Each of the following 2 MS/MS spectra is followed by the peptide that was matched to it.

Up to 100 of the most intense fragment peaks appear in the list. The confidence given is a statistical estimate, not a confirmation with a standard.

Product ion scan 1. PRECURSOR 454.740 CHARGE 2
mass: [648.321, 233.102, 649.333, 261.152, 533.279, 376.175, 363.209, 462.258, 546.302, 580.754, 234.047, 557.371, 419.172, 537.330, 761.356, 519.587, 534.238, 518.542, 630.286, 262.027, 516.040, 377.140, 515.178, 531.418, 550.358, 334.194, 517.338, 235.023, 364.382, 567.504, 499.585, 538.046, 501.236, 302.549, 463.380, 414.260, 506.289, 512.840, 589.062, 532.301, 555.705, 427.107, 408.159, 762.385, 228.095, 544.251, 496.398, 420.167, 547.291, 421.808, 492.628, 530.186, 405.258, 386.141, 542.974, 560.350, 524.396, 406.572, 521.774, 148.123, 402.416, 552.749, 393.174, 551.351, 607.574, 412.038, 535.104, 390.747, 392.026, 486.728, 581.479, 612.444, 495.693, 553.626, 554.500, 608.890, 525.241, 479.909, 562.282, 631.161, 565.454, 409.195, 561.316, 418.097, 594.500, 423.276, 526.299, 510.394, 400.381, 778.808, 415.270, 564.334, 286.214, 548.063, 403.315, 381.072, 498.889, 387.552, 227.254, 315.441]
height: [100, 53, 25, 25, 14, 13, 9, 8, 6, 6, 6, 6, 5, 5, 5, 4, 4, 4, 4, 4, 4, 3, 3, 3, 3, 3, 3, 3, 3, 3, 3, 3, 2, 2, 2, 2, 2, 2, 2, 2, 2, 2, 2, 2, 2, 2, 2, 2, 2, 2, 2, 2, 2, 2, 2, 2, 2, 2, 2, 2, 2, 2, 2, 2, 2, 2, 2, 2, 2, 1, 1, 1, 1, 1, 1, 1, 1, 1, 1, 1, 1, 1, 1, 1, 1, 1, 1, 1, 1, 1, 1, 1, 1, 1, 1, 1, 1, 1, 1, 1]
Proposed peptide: FLDAVKSE 0.98
Chemical formula: C41H65N9O14 | Stretches of unproven order: F1-L2, K6-E8
Identified fragments: 648.321: y(6), 649.333: y(6) isotope, 261.152: b(2), 533.279: y(5), 376.175: b(3), 462.258: y(4), 546.302: b(5), 630.286: y(6)-H2O

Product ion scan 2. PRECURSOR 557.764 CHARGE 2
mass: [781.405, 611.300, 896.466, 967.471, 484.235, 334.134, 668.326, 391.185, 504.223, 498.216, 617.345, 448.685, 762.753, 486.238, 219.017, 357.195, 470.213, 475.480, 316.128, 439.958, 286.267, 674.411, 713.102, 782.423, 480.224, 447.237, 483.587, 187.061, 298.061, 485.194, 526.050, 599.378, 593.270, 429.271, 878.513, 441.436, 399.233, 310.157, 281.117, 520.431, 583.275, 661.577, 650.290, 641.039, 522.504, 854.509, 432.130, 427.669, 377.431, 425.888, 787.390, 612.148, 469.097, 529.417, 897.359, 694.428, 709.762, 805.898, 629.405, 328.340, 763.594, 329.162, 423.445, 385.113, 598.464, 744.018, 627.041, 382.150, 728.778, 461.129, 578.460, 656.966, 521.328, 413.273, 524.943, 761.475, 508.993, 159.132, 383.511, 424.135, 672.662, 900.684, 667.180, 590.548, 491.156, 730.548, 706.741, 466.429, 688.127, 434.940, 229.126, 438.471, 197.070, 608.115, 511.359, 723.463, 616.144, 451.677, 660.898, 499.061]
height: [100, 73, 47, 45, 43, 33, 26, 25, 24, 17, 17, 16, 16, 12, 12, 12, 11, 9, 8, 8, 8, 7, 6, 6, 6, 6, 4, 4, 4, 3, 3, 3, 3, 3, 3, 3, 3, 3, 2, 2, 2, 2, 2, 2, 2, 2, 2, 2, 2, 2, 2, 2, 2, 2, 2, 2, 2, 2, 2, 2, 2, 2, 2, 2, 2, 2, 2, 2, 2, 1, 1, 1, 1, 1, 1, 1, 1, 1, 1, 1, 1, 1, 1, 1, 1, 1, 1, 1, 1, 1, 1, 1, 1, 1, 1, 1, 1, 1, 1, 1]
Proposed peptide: HC(cam)SLLGLDAE 0.99
Chemical formula: C46H75N13O17S | Stretches of unproven order: H1-L4, D8-A9
Identified fragments: 781.405: b(7), 611.300: b(5), 967.471: b(9), 484.235: b(9)++, 334.134: y(3), 668.326: b(6), 504.223: y(5), 498.216: b(4), 470.213: a(4)

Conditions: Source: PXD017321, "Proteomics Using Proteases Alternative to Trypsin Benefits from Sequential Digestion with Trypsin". Sample organism: Schizosaccharomyces pombe OY26. Setup: LTQ Orbitrap Elite, CID.